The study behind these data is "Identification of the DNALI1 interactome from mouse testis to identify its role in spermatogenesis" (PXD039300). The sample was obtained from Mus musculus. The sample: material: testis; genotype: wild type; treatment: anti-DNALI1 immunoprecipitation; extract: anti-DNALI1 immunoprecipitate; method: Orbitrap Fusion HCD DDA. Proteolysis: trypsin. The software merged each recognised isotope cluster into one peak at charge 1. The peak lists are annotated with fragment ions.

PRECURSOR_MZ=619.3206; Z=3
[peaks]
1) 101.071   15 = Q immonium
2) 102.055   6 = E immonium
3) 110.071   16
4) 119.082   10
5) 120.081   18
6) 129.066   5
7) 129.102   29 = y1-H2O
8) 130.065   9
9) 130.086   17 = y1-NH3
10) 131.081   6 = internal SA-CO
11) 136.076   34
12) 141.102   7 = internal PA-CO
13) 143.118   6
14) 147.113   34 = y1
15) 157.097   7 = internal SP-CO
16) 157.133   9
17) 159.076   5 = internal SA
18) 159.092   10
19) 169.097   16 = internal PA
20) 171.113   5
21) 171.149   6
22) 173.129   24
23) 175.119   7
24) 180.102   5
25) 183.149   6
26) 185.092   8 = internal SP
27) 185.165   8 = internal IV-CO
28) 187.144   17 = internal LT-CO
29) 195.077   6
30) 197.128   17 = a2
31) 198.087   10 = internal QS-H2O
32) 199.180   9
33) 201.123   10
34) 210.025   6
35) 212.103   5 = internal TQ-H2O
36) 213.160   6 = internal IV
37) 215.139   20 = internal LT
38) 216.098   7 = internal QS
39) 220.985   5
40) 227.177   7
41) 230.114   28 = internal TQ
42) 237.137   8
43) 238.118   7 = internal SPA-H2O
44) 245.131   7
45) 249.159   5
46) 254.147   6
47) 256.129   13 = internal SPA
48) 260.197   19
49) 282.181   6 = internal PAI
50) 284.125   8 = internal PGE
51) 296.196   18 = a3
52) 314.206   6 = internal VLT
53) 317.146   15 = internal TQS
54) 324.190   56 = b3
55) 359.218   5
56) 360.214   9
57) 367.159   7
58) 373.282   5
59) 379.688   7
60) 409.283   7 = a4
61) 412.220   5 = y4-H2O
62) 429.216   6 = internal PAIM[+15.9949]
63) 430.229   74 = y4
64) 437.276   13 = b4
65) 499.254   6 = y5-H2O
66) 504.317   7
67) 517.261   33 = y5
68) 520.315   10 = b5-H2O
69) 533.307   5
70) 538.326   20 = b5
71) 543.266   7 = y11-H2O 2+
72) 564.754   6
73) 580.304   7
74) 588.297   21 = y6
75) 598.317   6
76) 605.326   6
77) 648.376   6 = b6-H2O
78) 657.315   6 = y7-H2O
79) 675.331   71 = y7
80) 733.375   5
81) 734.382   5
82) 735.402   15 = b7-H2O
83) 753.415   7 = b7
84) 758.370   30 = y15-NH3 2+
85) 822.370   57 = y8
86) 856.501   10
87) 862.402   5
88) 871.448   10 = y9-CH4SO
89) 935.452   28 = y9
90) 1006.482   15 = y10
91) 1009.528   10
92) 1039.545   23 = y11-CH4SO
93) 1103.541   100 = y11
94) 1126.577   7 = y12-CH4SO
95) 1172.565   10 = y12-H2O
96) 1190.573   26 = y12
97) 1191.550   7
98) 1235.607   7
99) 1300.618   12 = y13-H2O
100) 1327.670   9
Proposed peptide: [-17.0265]-QIVLTQSPAIM[+15.9949]SASPGEK (likely) or [-17.0265]-QIVLTQSPALM[+15.9949]SASPGEK (long shot)
Precursor neutral mass: 1854.940 Da